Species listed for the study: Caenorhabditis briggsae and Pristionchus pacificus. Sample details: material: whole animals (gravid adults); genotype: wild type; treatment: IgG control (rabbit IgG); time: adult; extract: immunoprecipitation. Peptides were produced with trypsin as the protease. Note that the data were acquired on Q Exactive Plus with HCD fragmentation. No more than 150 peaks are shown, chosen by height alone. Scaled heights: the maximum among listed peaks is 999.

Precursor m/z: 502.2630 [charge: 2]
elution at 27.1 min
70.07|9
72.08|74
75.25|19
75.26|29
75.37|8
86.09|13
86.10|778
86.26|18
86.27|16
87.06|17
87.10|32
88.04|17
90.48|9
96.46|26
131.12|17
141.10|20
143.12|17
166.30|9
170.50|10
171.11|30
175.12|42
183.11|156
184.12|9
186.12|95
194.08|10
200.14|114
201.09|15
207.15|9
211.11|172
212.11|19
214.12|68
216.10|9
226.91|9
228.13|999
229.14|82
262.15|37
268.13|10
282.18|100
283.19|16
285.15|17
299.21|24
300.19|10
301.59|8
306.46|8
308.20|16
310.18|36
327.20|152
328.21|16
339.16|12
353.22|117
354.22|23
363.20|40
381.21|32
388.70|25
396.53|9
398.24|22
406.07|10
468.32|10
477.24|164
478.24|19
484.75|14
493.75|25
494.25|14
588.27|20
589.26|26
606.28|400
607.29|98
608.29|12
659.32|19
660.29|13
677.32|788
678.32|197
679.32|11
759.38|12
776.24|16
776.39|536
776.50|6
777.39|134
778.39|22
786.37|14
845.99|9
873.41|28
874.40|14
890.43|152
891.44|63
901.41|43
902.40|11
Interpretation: LNVAENTSR, probability 99%
Formula: C40H70N14O16
Theoretical neutral mass: 1002.5094 Da
Intensity explained: 86%
Bonds covered: 8 of 8
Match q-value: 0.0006
Observed mass: 1002.511 Da
Order not fixed by the main ion series: none
Fragment annotation: y1 (175.12), y2 (262.15), y3 (363.20), y4 (477.24), y5 (606.28), y6 (677.32), y6++ (339.16), y7 (776.39), y7++ (388.70), y8 (890.43), b2 (228.13), b3 (327.20), b4 (398.24), y5-H2O (588.27), y5-NH3 (589.26), y6-H2O (659.32), y6-NH3 (660.29), y8-NH3 (873.41), b2-NH3 (211.11), b3-NH3 (310.18), b4-NH3 (381.21), a2 (200.14), a3 (299.21), parent-NH3++ (493.75), internal VA-CO (143.12), internal VA (171.11), internal NV-CO (186.12), internal AE (201.09), internal NV (214.12), internal NT (216.10), internal NVA (285.15), imm. V (72.08), imm. L/I (86.10), imm. N (87.06), b2-NH3 iso1 (212.11), b2 iso1 (229.14), b3 iso1 (328.21), y4 iso1 (478.24), parent-NH3++ iso1 (494.25), y5 iso1 (607.29), y5 iso2 (608.29), y6 iso1 (678.32), y7 iso1 (777.39), y7 iso2 (778.39), y8-NH3 iso1 (874.40), y8 iso1 (891.44)